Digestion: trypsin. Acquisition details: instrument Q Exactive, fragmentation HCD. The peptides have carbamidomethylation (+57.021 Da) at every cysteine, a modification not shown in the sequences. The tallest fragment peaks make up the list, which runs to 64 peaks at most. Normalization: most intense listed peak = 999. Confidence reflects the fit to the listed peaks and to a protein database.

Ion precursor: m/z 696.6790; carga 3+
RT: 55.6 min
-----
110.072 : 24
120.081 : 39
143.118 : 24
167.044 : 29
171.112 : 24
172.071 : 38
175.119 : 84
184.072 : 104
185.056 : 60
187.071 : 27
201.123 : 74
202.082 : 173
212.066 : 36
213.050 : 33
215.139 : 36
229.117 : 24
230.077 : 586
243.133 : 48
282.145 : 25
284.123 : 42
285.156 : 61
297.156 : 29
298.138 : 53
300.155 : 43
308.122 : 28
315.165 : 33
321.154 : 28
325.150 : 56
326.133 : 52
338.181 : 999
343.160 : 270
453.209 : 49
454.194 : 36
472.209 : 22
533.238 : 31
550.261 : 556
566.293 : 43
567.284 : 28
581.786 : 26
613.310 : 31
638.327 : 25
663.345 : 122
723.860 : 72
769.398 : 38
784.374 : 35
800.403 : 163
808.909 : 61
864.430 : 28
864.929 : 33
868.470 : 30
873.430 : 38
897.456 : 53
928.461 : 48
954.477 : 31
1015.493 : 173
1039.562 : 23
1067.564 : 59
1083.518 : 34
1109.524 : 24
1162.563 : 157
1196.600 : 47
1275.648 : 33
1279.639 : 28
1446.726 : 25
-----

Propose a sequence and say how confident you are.
NDIEGLGNLFSQHIPDYR (99%)

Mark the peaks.
  110.072 Imm-H
  120.081 Imm-F
  143.118 int(GL-CO)
  171.112 int(GL)
  172.071 int(GN)
  175.119 y_1
  187.071 int(EG)
  201.123 int(DI-CO)
  202.082 a_2
  212.066 b_2-H2O
  213.050 b_2-NH3
  215.139 int(IE-CO)
  229.117 int(DI)
  230.077 b_2
  243.133 int(IE)
  282.145 int(IEG-H2O)
  285.156 int(LGN)
  300.155 int(IEG)
  315.165 a_3
  321.154 y_2-NH3
  325.150 b_3-H2O
  326.133 b_3-NH3
  338.181 y_2
  343.160 b_3
  453.209 y_3
  454.194 b_4-H2O
  533.238 y_4-NH3
  550.261 y_4
  581.786 y_9++
  638.327 y_10++
  663.345 y_5
  723.860 y_12++
  800.403 y_6
  808.909 y_14++
  864.430 y_15-H2O++
  864.929 y_15-H2O++ isotope
  873.430 y_15++
  928.461 y_7
  1015.493 y_8
  1162.563 y_9
  1275.648 y_10

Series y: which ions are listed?
y1, y2, y3, y4, y5, y6, y7, y8, y9, y10, y12, y14 and y15.

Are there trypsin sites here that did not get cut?
No missed sites.

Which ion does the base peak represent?
The ion at m/z 338.181 is y_2, corresponding to the last 2 residues (YR), charge 1+.

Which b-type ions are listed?
b2 and b3.